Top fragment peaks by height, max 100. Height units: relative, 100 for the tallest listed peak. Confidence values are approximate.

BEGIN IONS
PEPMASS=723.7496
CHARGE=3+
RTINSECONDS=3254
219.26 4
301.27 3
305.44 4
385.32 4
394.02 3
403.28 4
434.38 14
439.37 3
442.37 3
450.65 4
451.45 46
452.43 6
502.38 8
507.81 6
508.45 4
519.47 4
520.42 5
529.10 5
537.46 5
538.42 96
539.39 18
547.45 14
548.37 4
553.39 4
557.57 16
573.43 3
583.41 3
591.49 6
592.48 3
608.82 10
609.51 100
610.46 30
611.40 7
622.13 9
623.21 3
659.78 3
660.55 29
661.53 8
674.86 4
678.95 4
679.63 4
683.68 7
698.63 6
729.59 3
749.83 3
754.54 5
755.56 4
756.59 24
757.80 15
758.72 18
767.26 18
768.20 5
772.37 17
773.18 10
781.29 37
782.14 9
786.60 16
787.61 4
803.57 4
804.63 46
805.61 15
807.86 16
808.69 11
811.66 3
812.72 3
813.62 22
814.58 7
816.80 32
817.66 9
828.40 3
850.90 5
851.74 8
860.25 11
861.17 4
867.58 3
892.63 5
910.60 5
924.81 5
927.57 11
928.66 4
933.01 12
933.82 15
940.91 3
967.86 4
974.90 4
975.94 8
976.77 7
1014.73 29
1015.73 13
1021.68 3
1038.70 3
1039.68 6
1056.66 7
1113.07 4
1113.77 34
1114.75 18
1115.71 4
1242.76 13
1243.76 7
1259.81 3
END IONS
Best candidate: [iTRAQ8plex]-ELLGSPLVENGFASK[iTRAQ8plex]
Estimated probability: 99%
Formula: C84[13C]14H161N23[15N]2O29
Calculated monoisotopic mass: 2168.2302 Da
Cleavages seen: 12 of 14
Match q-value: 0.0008
Protein: E3 SUMO-protein ligase RanBP2 (Ranbp2, A0A8I5YC36)
Position in protein: 1379-1393
Order taken from the database: G4-S5, P6-L7
Peak identities:
| m/z | ion |
|---|---|
| 609.51 | y3 |
| 538.42 | y2 |
| 804.63 | b5 |
| 451.45 | y1 |
| 781.29 | b12^2 |
| 1113.77 | b8 |
| 816.80 | b13^2 |
| 610.46 | y3+i |
| 1014.73 | b7 |
| 660.55 | b3 |
| 756.59 | y4 |
| 813.62 | y5 |
| 539.39 | y2+i |
| 1114.75 | b8+i |
| 557.57 | b8^2 |
| 786.60 | b5-H2O |
| 805.61 | b5+i |
| 434.38 | b1 |
| 547.45 | b2 |
| 1015.73 | b7+i |
| 1242.76 | b9 |
| 927.57 | y6 |
| 860.25 | b14^2 |
| 622.13 | b9^2 |
| 661.53 | b3+i |
| 683.68 | y10^2 |
| 1243.76 | b9+i |
| 814.58 | y5+i |
| 1056.66 | y7 |
| 591.49 | y3-H2O |
| 452.43 | y1+i |
| 910.60 | y6-NH3 |
| 529.10 | y7^2 |
| 519.47 | a2 |
| 548.37 | b2+i |
| 928.66 | y6+i |
| 787.61 | b5-H2O+i |
| 1038.70 | y7-H2O |

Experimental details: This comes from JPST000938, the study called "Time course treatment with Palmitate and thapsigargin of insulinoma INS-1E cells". The sample analysed here came from Rattus rattus. Sample conditions: material: INS-1E insulinoma cells; strain: INS-1E. The enzyme used for digestion was trypsin. Fragmentation by CID; spectra measured on LTQ Orbitrap Velos. Low-resolution MS/MS; allow 0.5 m/z on fragment masses.